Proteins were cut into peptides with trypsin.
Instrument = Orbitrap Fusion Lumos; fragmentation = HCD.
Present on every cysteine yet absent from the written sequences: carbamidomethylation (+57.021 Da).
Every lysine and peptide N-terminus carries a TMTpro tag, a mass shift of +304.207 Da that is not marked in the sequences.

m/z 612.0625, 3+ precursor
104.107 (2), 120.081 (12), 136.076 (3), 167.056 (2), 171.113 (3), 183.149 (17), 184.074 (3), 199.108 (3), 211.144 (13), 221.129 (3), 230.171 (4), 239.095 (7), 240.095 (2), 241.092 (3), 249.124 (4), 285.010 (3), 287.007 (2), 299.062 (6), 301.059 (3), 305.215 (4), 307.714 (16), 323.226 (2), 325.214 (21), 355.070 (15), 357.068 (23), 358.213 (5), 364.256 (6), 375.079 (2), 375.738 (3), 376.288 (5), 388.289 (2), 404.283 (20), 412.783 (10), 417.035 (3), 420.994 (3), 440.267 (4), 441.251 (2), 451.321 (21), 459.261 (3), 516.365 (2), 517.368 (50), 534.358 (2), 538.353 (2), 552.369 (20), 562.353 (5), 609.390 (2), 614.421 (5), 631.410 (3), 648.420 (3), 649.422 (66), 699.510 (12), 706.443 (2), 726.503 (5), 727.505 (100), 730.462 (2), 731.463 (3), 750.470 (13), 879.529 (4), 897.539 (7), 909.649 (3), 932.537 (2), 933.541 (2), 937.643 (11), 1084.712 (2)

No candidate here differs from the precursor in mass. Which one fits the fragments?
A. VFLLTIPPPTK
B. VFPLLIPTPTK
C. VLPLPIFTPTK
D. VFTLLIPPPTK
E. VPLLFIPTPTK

Candidate C: VLPLPIFTPTK.

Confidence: 0.99
Marked peaks: b4 727.505; y3 649.422; b2 517.368; y1 451.321; y3^2+ 325.214; b1 404.283; y2 552.369; LP-28 internal 183.149; LP internal 211.144; y4 750.470; F immonium 120.081; a4 699.510; b6 937.643; y5 897.539; PIF internal 358.213; b3 614.421; a1 376.288; tag ion 305.215; FT internal 249.124; y5-18 879.529; y5-18^2+ 440.267; TP-28 internal 171.113; y4^2+ 375.738; y3-18 631.410; FT-28 internal 221.129; a6 909.649; PIFT internal 459.261; TP internal 199.108; y2-18 534.358; b7 1084.712